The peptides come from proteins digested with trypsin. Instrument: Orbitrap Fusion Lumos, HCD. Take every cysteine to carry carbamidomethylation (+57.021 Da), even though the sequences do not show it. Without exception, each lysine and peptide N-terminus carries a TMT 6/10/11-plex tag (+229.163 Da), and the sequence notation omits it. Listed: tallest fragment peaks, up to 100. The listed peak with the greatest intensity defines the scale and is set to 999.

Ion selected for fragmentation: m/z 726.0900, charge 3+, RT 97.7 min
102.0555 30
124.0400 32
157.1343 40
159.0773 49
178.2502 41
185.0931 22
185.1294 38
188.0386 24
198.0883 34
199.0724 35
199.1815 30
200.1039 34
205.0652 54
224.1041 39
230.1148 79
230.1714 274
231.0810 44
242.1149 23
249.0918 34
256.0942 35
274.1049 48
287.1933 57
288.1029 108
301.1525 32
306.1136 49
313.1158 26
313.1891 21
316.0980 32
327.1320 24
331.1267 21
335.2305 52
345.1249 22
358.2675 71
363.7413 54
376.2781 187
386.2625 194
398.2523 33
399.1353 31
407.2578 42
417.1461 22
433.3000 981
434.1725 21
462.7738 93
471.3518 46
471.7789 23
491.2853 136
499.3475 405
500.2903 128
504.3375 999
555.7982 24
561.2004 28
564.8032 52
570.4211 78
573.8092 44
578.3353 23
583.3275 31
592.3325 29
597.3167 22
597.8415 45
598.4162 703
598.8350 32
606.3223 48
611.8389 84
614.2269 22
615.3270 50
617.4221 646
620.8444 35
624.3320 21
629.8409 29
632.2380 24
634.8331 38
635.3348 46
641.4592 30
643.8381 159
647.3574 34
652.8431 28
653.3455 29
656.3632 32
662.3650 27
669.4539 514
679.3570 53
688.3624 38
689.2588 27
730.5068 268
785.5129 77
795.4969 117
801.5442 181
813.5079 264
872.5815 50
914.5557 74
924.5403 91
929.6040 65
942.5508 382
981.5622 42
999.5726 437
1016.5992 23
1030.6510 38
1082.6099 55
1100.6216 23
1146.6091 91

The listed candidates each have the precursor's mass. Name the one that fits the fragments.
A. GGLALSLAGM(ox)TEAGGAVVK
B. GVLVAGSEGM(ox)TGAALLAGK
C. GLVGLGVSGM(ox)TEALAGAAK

B = GVLVAGSEGM(ox)TGAALLAGK. b and y ions matched in the spectrum: 2 for A, 18 for B and 4 for C.

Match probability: 99%
Peak annotations: 376.2781 y1 +K; 433.3000 y2 +G; 504.3375 y3 +A; 617.4221 y4 +L; 730.5068 y5 +L; 801.5442 y6 +A; 872.5815 y7 +A; 929.6040 y8 +G; 1030.6510 y9 +T; 287.1933 b1 +G; 386.2625 b2 +V; 499.3475 b3 +L; 598.4162 b4 +V; 669.4539 b5 +A; 813.5079 b7 +GS; 942.5508 b8 +E; 999.5726 b9 +G; 1146.6091 b10 +M(ox); 795.4969 b7-H2O; 924.5403 b8-H2O; 981.5622 b9-H2O; 1082.6099 b10-CH4SO; 358.2675 a2; 471.3518 a3; 570.4211 a4; 641.4592 a5; 785.5129 a7; 914.5557 a8; 157.1343 int. AL-CO; 159.0773 int. TG; 185.1294 int. AL; 200.1039 int. GAA; 205.0652 int. GM(ox); 230.1148 int. TGA; 231.0810 int. M(ox)T-H2O; 249.0918 int. M(ox)T; 256.0942 int. GSE-H2O; 274.1049 int. GSE; 288.1029 int. GM(ox)T-H2O; 301.1525 int. TGAA; 306.1136 int. GM(ox)T; 313.1891 int. GAAL; 331.1267 int. GSEG; 102.0555 imm. E; 230.1714 cleaved tag